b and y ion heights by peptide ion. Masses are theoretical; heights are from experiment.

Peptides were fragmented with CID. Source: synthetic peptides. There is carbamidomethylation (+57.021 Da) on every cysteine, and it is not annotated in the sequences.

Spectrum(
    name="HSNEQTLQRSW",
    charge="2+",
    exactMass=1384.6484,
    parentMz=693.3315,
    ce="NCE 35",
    peak_mz=[205.10,225.10,292.13,339.14,349.15,405.69,448.23,468.18,547.77,576.29,581.29,591.29,596.24,624.80,689.37,790.42,810.37,918.48,938.43,1047.52,1094.53,1161.56,1181.57,1248.60],
    rel=[2,41,15,5,1,1,51,27,73,51,2,100,20,12,2,41,19,49,28,44,3,77,1,69],
    assignment=["y1+","b2+","y2+","b3+","b6++","b7++","y3+","b4+","b9++","y4+","y9++","b10++","b5+","y10++","y5+","y6+","b7+","y7+","b8+","y8+","b9+","y9+","b10+","y10+"]
)

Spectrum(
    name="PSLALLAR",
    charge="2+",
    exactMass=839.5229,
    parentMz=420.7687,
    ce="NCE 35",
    peak_mz=[175.12,185.09,236.67,246.16,272.18,298.18,328.73,359.24,369.21,372.24,472.32,482.30,543.36,595.38,656.45,666.42,743.48],
    rel=[5,34,1,17,1,19,1,41,27,1,63,16,86,9,100,3,53],
    assignment=["y1+","b2+","y4++","y2+","y5++","b3+","y6++","y3+","b4+","y7++","y4+","b5+","y5+","b6+","y6+","b7+","y7+"]
)

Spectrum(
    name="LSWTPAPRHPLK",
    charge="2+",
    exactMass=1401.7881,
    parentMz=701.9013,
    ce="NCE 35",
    peak_mz=[201.12,260.20,357.25,374.23,387.20,409.75,455.25,458.28,488.25,494.31,508.80,523.78,572.31,585.30,601.84,628.85,645.36,650.41,656.34,747.46,753.39,818.50,909.49,915.55,1016.60,1046.55,1143.61,1202.68,1256.69,1289.71],
    rel=[1,3,13,1,2,1,1,15,8,1,13,3,6,2,11,37,14,2,4,22,1,5,6,100,10,32,1,1,4,1],
    assignment=["b2+","y2+","y3+","y6++","b3+","y7++","b8++","y8++","b4+","y4+","y9++","b9++","b10++","b5+","y10++","b11++","y11++","y5+","b6+","y6+","b7+","y7+","b8+","y8+","y9+","b9+","b10+","y10+","b11+","y11+"]
)

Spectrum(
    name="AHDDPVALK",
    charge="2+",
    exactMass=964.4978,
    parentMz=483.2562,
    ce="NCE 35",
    peak_mz=[147.11,209.10,260.20,264.18,318.14,324.13,331.23,353.66,379.21,410.20,430.30,439.16,447.74,527.36,536.21,635.28,642.38,706.32,757.41,819.40,894.47],
    rel=[5,52,9,1,1,11,9,3,4,1,1,50,58,68,1,8,18,25,100,25,1],
    assignment=["y1+","b2+","y2+","y5++","b6++","b3+","y3+","b7++","y7++","b8++","y4+","b4+","y8++","y5+","b5+","b6+","y6+","b7+","y7+","b8+","y8+"]
)

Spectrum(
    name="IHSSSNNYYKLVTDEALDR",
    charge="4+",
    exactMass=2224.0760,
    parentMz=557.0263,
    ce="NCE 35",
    peak_mz=[175.12,202.12,213.11,237.64,251.15,290.15,302.16,313.65,338.18,359.67,370.67,387.22,403.23,410.20,425.21,436.55,441.57,452.20,469.57,474.27,495.92,503.26,512.25,516.27,533.73,533.94,541.60,571.95,580.32,597.78,600.96,603.31,626.29,629.97,645.99,654.32,658.98,661.85,684.33,703.86,718.34,740.33,743.38,754.38,811.89,819.38,857.43,911.93,918.45,944.46,968.48,1031.54,1066.46],
    rel=[6,2,4,3,3,19,3,4,2,13,10,2,74,21,5,1,5,48,6,50,11,17,12,7,24,24,24,5,5,2,4,20,7,14,16,10,8,100,8,54,16,16,32,27,21,4,1,24,1,1,1,1,2],
    assignment=["y1+","y3++","b4++","y4++","b2+","y2+","y5++","b6++","b3+","y6++","b7++","y10+++","y3+","y7++","b4+","b11+++","y11+++","b8++","b12+++","y4+","y12+++","b13+++","b5+","y9++","b9++","y13+++","b14+++","y14+++","y10++","b10++","y15+++","y5+","b6+","y16+++","b17+++","b11++","y17+++","y11++","b18+++","b12++","y6+","b7+","y12++","b13++","b14++","y7+","y14++","b16++","y8+","y16++","b17++","y9+","b9+"]
)

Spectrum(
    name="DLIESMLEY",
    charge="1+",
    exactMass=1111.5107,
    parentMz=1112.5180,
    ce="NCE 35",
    peak_mz=[311.12,342.20,424.21,471.24,555.25,558.28,642.28,689.32,771.32,802.40,884.41,931.44,997.49],
    rel=[1,1,1,2,2,10,3,21,5,56,3,100,1],
    assignment=["y2+","b3+","y3+","b4+","y4+","b5+","y5+","b6+","y6+","b7+","y7+","b8+","y8+"]
)

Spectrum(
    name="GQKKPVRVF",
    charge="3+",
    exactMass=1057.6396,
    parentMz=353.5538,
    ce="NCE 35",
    peak_mz=[166.09,186.09,211.13,260.67,265.15,309.19,314.18,319.70,373.24,397.75,421.26,437.29,442.28,447.29,501.32,520.32,539.33,617.38,638.40,745.47],
    rel=[15,21,1,1,3,94,18,1,28,6,20,100,15,17,1,18,1,59,1,4],
    assignment=["y1+","b2+","y3++","y4++","y2+","y5++","b3+","b6++","y6++","b7++","y3+","y7++","b4+","b8++","y8++","y4+","b5+","y5+","b6+","y6+"]
)

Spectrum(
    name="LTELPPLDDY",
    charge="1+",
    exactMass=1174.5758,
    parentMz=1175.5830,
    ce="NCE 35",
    peak_mz=[344.18,412.14,457.27,525.22,554.32,622.27,651.37,719.32,764.46,832.41,879.48,961.45,994.51,1062.50],
    rel=[1,1,1,1,1,4,1,100,3,11,6,1,5,1],
    assignment=["b3+","y3+","b4+","y4+","b5+","y5+","b6+","y6+","b7+","y7+","b8+","y8+","b9+","y9+"]
)

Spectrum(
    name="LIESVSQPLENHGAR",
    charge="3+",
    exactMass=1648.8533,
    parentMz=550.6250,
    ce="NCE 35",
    peak_mz=[175.12,227.18,246.16,277.64,303.18,342.16,356.22,398.71,440.24,443.25,447.23,511.26,542.32,554.28,554.78,604.31,629.35,647.83,683.32,702.86,712.35,757.41,768.89,796.41,854.46,893.46,1021.52,1096.59,1108.55],
    rel=[1,9,1,1,1,1,2,1,1,1,14,3,6,1,1,5,1,21,1,1,100,1,3,1,1,3,1,1,1],
    assignment=["y1+","b2+","y2+","y5++","y3+","y6++","b3+","y7++","y4+","b4+","y8++","y9++","b5+","y5+","y10++","y11++","b6+","y12++","y6+","b13++","y13++","b7+","y14++","y7+","b8+","y8+","y9+","b10+","y10+"]
)

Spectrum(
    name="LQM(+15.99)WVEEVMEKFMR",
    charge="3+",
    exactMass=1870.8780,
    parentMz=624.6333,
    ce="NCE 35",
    peak_mz=[175.12,227.12,242.15,291.17,306.16,355.69,389.19,421.21,453.23,470.74,535.26,575.26,581.32,599.78,649.32,674.33,710.34,710.37,742.36,783.87,803.38,815.87,841.41,849.39,879.90,932.42,940.47,1031.49,1069.52,1162.53,1198.56,1291.57],
    rel=[1,1,9,1,1,1,3,2,3,5,5,2,11,6,9,1,2,2,25,14,1,100,2,1,3,2,1,1,1,1,1,1],
    assignment=["y1+","y3++","b2+","y4++","y2+","y5++","b3+","y6++","y3+","y7++","y8++","b4+","y4+","y9++","y10++","b5+","b11++","y5+","y11++","b12++","b6+","y12++","y6+","b13++","y13++","b7+","y7+","b8+","y8+","b9+","y9+","b10+"]
)

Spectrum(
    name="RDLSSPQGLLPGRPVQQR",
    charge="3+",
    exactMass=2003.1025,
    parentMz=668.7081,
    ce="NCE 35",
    peak_mz=[193.11,216.12,272.14,280.15,303.18,314.18,385.22,392.70,421.21,431.24,469.27,472.25,477.75,525.81,530.30,559.28,582.35,610.86,627.36,656.34,674.89,689.38,723.42,737.91,766.94,783.46,784.39,787.44,840.48,841.42,851.47,866.99,915.50,924.51,937.53,954.50,1050.62,1067.58,1163.70,1164.64,1221.66,1445.83,1532.87],
    rel=[1,1,13,1,3,1,5,3,22,4,24,5,7,7,3,16,1,11,59,3,1,26,21,4,10,2,11,5,2,41,17,100,58,62,16,37,6,32,1,1,2,1,1],
    assignment=["b3++","y3++","b2+","b5++","y2+","y5++","b3+","b7++","b8++","y3+","y8++","b4+","b9++","y9++","y4+","b5+","y10++","y11++","y5+","b6+","y12++","b13++","y13++","b14++","y14++","y6+","b7+","b15++","y7+","b8+","b16++","y16++","b17++","y17++","y8+","b9+","y9+","b10+","y10+","b11+","b12+","y13+","y14+"]
)

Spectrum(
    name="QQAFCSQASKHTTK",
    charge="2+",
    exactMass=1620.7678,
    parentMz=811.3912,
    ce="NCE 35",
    peak_mz=[248.16,257.12,328.16,349.21,475.23,486.27,494.26,574.28,614.36,635.26,637.29,683.33,687.81,701.39,722.29,738.34,747.36,772.43,850.35,900.49,921.39,987.52,1136.52,1147.55,1294.62,1365.66,1374.62],
    rel=[5,2,5,14,9,84,9,14,55,4,19,46,17,54,15,100,55,60,9,21,10,41,26,36,23,33,8],
    assignment=["y2+","b2+","b3+","y3+","b4+","y4+","y9++","y10++","y5+","b5+","b11++","y12++","b12++","y6+","b6+","b13++","y13++","y7+","b7+","y8+","b8+","y9+","b10+","y10+","y11+","y12+","b12+"]
)

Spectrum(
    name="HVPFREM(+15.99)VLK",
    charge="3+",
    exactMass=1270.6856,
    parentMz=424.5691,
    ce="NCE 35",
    peak_mz=[147.11,180.14,237.13,241.13,260.20,318.18,319.18,334.19,359.27,383.70,396.23,457.22,506.76,518.29,563.30,567.82,635.34,637.36,766.40,791.44,938.51,1012.50],
    rel=[5,1,45,1,2,1,1,2,1,3,2,4,12,100,24,21,1,1,1,1,1,1],
    assignment=["y1+","y3++","b2+","b4++","y2+","y5++","b5++","b3+","y3+","b6++","y6++","b7++","b8++","y8++","b9++","y9++","y5+","b5+","b6+","y6+","y7+","b8+"]
)